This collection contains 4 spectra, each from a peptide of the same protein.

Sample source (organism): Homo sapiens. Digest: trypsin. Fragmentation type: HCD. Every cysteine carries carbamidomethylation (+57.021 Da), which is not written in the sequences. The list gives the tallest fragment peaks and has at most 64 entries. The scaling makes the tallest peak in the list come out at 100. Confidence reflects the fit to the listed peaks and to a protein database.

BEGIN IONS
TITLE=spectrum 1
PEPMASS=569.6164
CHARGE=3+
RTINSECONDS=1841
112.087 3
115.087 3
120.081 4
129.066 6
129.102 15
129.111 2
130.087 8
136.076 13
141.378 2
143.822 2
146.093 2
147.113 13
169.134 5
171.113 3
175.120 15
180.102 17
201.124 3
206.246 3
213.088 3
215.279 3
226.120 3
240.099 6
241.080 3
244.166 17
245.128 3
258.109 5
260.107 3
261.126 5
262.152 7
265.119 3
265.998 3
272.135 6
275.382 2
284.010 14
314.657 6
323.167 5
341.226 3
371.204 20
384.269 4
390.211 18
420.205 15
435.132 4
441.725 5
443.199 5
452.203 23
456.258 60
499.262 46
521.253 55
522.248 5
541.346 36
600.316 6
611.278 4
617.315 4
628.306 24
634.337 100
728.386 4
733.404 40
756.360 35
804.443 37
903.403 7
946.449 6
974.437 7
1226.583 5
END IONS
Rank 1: RDVQEQM(ox)AVLMQSR, probability 99%
Ion assignments: immonium R-NH3 (112.09), internal AV (171.11), y1 (175.12), internal QE-H2O (240.10), y2-NH3 (245.13), internal QE (258.11), internal MQ (260.11), y4^2+ (261.13), y2 (262.15), b2 (272.14), b5^2+ (314.66), b3 (371.20), y3 (390.21), b7-H2O^2+ (443.20), b7^2+ (452.20), b4 (499.26), y4 (521.25), a5 (600.32), b5-NH3 (611.28), y5-NH3 (617.32), b5 (628.31), y5 (634.34), y6 (733.40), b6 (756.36), y7 (804.44), b7 (903.40), a8 (946.45), b8 (974.44)

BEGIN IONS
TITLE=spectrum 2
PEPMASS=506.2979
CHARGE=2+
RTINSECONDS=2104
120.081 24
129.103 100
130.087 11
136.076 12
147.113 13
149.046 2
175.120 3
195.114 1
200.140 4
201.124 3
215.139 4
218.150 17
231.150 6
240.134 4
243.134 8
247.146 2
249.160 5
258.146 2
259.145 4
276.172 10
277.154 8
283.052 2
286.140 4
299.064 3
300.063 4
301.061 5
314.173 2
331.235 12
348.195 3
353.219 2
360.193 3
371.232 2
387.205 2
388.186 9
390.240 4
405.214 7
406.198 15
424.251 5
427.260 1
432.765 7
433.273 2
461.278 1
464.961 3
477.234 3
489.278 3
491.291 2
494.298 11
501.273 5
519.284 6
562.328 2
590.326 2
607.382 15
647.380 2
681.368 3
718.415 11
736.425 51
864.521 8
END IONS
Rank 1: FKELYLAK, probability 99%
Ion assignments: immonium F (120.08), y1-H2O (129.10), y1-NH3 (130.09), immonium Y (136.08), y1 (147.11), y2-H2O (200.14), y2-NH3 (201.12), internal EL-CO (215.14), y2 (218.15), internal KE-H2O (240.13), internal EL (243.13), internal LY-CO (249.16), internal KE (258.15), b2-NH3 (259.15), b2 (276.17), internal LY (277.15), y3 (331.24), internal YLA (348.20), internal KEL-H2O (353.22), internal KEL (371.23), b3-H2O (387.21), b3-NH3 (388.19), internal LYL (390.24), b3 (405.21), internal ELY (406.20), y7-NH3^2+ (424.25), y7^2+ (432.77), internal LYLA (461.28), y4 (494.30), b4-NH3 (501.27), internal ELYL (519.28), y5 (607.38), b5 (681.37), y6-H2O (718.42), y6 (736.43), y7 (864.52)

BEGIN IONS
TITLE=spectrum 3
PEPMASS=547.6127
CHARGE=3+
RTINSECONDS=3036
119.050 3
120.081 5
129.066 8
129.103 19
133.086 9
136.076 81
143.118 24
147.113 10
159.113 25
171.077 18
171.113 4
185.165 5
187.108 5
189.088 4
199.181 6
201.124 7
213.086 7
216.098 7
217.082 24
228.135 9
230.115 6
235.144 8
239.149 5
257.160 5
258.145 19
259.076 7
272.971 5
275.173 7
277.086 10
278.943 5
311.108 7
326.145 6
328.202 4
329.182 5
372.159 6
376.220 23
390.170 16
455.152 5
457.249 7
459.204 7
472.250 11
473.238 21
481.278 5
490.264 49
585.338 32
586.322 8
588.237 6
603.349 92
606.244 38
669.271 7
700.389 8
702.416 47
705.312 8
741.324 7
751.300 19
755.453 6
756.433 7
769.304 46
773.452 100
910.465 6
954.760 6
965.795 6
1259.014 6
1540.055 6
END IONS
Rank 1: TDLEM(ox)YVAVLNTQK, probability 99%
Ion assignments: y1-H2O (129.10), immonium Y (136.08), internal VA-CO (143.12), y1 (147.11), internal VA (171.11), a2 (189.09), internal NT (216.10), b2 (217.08), internal LN (228.14), internal TQ (230.12), y2-H2O (257.16), y2-NH3 (258.15), internal EM(ox)-H2O (259.08), y2 (275.17), internal EM(ox) (277.09), internal M(ox)Y (311.11), internal LNT (329.18), internal LEM(ox)-H2O (372.16), y3 (376.22), internal LEM(ox) (390.17), b4 (459.20), y4-H2O (472.25), y4-NH3 (473.24), y4 (490.26), y5-H2O (585.34), y5-NH3 (586.32), b5-H2O (588.24), y5 (603.35), b5 (606.24), y6 (702.42), b6-CH4SO (705.31), b6-H2O (751.30), y7-H2O (755.45), y7-NH3 (756.43), b6 (769.30), y7 (773.45)

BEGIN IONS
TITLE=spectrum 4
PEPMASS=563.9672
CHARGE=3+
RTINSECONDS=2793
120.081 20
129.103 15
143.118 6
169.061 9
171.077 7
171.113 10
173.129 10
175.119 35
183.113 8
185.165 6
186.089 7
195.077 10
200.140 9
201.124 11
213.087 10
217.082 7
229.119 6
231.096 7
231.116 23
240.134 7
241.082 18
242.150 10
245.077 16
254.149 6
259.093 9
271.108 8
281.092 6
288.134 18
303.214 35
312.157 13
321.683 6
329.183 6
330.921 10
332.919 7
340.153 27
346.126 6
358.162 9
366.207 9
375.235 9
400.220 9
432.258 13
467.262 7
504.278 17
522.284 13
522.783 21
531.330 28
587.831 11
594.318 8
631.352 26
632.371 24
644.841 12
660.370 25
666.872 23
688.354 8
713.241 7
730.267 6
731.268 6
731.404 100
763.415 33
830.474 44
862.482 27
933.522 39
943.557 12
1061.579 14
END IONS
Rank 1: EEVASLQAVMKETVR, probability 99%
Ion assignments: y1 (175.12), a2 (231.10), b2-H2O (241.08), b2 (259.09), internal SLQ (329.18), b3-H2O (340.15), b3 (358.16), y3 (375.24), internal ASLQ (400.22), y8^2+ (467.26), y4 (504.28), y9-H2O^2+ (522.28), y9-NH3^2+ (522.78), y10^2+ (587.83), y11^2+ (631.35), y5 (632.37), y12^2+ (666.87), y6 (763.42), y7 (862.48), y8 (933.52), y9 (1061.58)

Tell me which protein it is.
Rab GTPase-binding effector protein 1 (RABEP1, Q15276).

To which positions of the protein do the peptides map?
FKELYLAK (46-53), EEVASLQAVMKETVR (112-126), TDLEMYVAVLNTQK (232-245), RDVQEQMAVLMQSR (622-635).

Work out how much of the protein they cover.
They cover 51 of 862 residues (6%).